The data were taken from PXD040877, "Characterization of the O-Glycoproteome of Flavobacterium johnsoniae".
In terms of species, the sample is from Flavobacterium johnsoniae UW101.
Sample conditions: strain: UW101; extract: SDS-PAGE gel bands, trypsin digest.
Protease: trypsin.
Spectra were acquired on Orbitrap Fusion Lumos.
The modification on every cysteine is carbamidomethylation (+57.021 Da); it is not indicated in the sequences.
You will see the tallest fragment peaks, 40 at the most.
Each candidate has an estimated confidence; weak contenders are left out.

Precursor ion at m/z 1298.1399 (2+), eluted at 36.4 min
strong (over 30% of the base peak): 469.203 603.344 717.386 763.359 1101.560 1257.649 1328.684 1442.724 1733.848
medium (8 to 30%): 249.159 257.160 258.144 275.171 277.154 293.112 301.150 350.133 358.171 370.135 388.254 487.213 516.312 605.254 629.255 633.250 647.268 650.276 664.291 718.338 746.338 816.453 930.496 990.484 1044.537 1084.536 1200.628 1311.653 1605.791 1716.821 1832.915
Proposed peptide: IYEGSNVVGAYNAGVGNNVNSQIQK
Est. probability: 99%
Mods: none
Backbone bonds with an ion: 18 of 24
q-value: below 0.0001
From protein: SusC-like TonB-dependent receptor (Fjoh_2894, A5FFV0)
Protein positions: 648-672
Taxon: Flavobacterium johnsoniae
Order taken from the database: I1-Y2, E3-N6, G9-A10, Q24-K25
Interpreted peaks: y10 1101.560; y12 1257.649; y6 717.386; y17 1733.848; y5 603.344; y14 1442.724; y13 1328.684; b7 763.359; y15 1605.791; y2-NH3 258.144; y8 930.496; int. GSNV 358.171; a2 249.159; y7 816.453; y18 1832.915; y2 275.171; b2 277.154; y2-H2O 257.160; y10-NH3 1084.536; b6 664.291; y3 388.254; y11 1200.628; b6-NH3 647.268; y17-NH3 1716.821; b7-NH3 746.338; int. YE 293.112; y4 516.312; b10 990.484; int. SNV 301.150; y13-NH3 1311.653; y9 1044.537; int. YEG 350.133